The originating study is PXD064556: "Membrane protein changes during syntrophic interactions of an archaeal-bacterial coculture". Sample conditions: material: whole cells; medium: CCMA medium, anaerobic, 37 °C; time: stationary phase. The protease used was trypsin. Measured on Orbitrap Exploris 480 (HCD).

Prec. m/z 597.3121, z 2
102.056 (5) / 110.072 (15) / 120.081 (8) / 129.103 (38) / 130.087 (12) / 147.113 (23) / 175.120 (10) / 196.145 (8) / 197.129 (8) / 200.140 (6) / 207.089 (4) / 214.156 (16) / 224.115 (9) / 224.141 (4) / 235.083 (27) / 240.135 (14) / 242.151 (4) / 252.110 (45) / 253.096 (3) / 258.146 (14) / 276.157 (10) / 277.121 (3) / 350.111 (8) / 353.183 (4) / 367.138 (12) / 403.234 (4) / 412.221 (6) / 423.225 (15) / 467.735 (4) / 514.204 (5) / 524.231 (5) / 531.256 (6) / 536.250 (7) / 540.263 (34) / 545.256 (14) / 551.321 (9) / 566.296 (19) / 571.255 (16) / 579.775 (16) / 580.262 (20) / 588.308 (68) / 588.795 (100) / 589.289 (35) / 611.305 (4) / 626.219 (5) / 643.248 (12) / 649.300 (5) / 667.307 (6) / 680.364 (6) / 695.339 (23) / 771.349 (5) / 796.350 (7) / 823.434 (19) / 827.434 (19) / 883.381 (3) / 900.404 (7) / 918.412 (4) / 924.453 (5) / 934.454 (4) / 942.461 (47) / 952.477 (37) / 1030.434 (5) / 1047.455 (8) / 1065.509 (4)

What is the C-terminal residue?
Residue: arginine (R).

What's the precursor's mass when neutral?
Using (m/z − 1.00728) × 2, the mass is 1192.610 Da.

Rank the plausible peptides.
  QIEKEYVER | 0.99

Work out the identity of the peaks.
  175.120 y1 +R
  403.234 y3 +VE
  566.296 y4 +Y
  695.339 y5 +E
  823.434 y6 +K
  412.221 y6²⁺
  952.477 y7 +E
  242.151 b2 +QI
  467.735 y7-H2O²⁺
  224.141 b2-H2O
  353.183 b3-H2O
  611.305 b5-NH3
  214.156 a2
  588.308 parent-H2O²⁺
  102.056 imm. E

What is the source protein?
Pyruvate:ferredoxin oxidoreductase (poR, Q726T1, Nitratidesulfovibrio vulgaris), residues 1152 to 1160.